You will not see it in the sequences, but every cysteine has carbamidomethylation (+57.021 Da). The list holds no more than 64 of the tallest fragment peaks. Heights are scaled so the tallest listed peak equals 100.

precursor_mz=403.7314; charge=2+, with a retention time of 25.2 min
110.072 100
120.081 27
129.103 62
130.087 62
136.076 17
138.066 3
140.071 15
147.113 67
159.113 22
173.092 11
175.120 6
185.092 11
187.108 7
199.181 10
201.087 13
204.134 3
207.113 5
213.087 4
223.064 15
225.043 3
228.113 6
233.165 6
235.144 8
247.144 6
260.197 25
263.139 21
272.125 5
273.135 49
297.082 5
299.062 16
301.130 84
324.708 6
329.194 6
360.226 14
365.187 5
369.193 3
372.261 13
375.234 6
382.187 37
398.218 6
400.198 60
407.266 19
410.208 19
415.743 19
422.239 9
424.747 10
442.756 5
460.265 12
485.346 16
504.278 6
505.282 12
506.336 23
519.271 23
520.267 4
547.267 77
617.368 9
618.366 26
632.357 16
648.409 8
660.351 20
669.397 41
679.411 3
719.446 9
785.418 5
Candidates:
- HYVFLK 0.98
Modified residues: none | Elemental formula: C41H59N9O8 | Monoisotopic mass: 805.4487 Da | Precursor mass error: -0.5 ppm | Explained intensity: 71% | Source protein: Exportin-5 (XPO5, Q9HAV4) | Residues: 315-320 | Taxon: Homo sapiens | Observed mass: 805.448 Da
Fragment assignments:
110.072 imm(H)
301.130 b2
547.267 b4
147.113 y1
130.087 y1-NH3
129.103 y1-H2O
400.198 b3
273.135 a2
669.397 y5
382.187 b3-H2O
120.081 imm(F)
260.197 y2
519.271 a4
506.336 y4
263.139 internal YV
660.351 b5
410.208 internal YVF
407.266 y3
136.076 imm(Y)
632.357 a5
360.226 internal VFL
235.144 internal YV-CO
247.144 internal VF

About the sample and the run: The biological material was derived from Homo sapiens. Protease for the digest: trypsin. Fragmentation mode: HCD.